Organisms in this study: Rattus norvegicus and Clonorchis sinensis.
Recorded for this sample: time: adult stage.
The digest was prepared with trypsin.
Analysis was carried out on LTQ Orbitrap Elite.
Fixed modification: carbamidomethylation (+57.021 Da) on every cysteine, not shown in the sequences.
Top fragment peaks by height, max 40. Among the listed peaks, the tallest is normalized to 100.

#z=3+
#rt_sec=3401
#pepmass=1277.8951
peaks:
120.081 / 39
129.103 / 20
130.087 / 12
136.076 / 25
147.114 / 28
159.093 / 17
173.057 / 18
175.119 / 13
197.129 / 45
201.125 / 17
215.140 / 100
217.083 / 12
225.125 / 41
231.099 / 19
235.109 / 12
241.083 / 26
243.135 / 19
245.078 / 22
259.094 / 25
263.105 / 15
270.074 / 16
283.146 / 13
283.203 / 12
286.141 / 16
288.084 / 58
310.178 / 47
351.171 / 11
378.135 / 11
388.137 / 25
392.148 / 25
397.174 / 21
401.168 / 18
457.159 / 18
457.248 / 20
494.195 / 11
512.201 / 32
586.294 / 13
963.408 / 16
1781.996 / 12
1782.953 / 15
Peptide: ELGDDLTEEEIDDMIRDTDTDGSGFVDFDEFYK (confidence 60%) or none of these (confidence 40%)
Observed mass: 3830.663 Da
Fragment assignments: imm F = 120.08 | y1-18 = 129.10 | y1-17 = 130.09 | imm Y = 136.08 | y1 = 147.11 | internal-GD = 173.06 | a2 = 215.14 | internal-DT = 217.08 | b2-18 = 225.13 | internal-TE = 231.10 | internal-DF-28 = 235.11 | internal-EE-18 = 241.08 | b2 = 243.14 | internal-DE = 245.08 | internal-EE = 259.09 | internal-DF = 263.11 | internal-LGD = 286.14 | internal-GDD = 288.08 | y2 = 310.18 | internal-DFD = 378.14 | internal-EEE = 388.14 | internal-FDE = 392.15 | b4-18 = 397.17 | internal-LGDD = 401.17 | y3 = 457.25 | b5-18 = 512.20 | y4 = 586.29 | y7 = 963.41